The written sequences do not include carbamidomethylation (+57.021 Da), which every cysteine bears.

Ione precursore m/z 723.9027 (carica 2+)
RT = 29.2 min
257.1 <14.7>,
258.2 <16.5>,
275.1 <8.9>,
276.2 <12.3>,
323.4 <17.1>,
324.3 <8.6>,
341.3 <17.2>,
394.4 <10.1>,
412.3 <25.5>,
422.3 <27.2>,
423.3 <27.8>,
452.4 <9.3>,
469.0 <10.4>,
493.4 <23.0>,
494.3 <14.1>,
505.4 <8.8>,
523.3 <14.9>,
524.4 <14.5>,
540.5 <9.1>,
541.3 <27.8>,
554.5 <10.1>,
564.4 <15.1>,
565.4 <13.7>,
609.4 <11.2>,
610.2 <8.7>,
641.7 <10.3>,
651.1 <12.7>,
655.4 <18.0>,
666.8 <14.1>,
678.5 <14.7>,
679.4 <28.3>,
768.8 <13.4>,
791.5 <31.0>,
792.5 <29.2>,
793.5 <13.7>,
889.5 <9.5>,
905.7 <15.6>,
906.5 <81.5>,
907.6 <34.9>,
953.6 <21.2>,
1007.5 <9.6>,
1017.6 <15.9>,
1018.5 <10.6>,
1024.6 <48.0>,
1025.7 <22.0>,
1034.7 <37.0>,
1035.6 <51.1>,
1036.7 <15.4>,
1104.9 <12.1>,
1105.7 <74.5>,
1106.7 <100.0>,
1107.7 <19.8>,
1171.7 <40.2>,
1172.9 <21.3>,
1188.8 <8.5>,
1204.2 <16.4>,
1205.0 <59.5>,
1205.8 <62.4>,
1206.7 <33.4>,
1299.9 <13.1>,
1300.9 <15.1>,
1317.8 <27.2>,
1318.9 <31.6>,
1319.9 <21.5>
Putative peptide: KLVAQ(+0.98)NLNAAFQ(+0.98)K
Reliability: moderate
Runners-up: KLVAQN(+0.98)LNAAFQ(+0.98)K (very weak); KLVAQ(+0.98)NLN(+0.98)AAFQK (very weak)
Localization is not certain.
Source protein: Protein transporter, outer bacterial membrane secretin (Secretin) family (MXAN_3106, Q1D7R4)
Position in protein: 163-175
Precursor neutral mass: 1445.791 Da
Fragment assignments (top candidate):
mz,ion
276.2,y2+
423.3,y3+
494.3,y4+
679.4,y6+
792.5,y7+
906.5,y8+
1035.6,y9+
1106.7,y10+
1205.8,y11+
1318.9,y12+
341.3,b3+
412.3,b4+
541.3,b5+
655.4,b6+
953.6,b9+
1024.6,b10+
1171.7,b11+
258.2,y2-H2O+
889.5,y8-NH3+
323.4,b3-H2O+
394.4,b4-H2O+
793.5,y7+ 13C
907.6,y8+ 13C
1025.7,b10+ 13C
1036.7,y9+ 13C
1107.7,y10+ 13C
1172.9,b11+ 13C
1206.7,y11+ 13C
1319.9,y12+ 13C

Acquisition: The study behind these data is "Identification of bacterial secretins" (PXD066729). The study identifies the proteins forming slime-secreting nozzle structures in gliding myxobacteria and cyanobacteria. Nozzle-enriched fractions from cell envelopes of Myxococcus xanthus and several filamentous cyanobacteria were purified by density gradients and analysed by mass spectrometry to identify PilQ/GspD family secretins. Conditions of this sample: organism: Myxococcus xanthus; strain: DK1622; material: cell envelope. Proteolysis was carried out with trypsin. Run on LTQ Orbitrap Elite, fragmented with CID. Expect fragment mass errors of up to 0.5 m/z.